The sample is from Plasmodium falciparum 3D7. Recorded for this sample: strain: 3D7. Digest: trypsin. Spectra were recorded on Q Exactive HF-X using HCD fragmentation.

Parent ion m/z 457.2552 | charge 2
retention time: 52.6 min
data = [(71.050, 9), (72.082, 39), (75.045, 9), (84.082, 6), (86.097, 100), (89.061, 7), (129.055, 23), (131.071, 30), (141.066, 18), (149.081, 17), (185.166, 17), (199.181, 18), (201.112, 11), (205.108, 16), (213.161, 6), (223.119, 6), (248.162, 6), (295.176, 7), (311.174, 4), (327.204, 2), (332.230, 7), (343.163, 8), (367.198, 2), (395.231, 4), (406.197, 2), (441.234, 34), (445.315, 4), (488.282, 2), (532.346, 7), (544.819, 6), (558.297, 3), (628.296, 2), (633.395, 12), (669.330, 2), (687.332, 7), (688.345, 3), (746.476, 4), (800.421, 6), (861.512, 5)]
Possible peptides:
* ILEYFTK, near certain
Modified residues: none
Theoretical neutral mass: 912.4957 Da
Share of listed intensity explained: 33%
Cleavages seen: 5 of 6
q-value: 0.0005
Species: Plasmodium falciparum
Observed mass: 912.496 Da
Order not shown by the fragments: T6-K7
Interpreted peaks: 84.082: imm. K-NH3, 86.097: imm. L/I, 199.181: a2, 248.162: y2, 395.231: y3, 406.197: internal LEY, 558.297: y4, 669.330: y5-H2O, 687.332: y5, 800.421: y6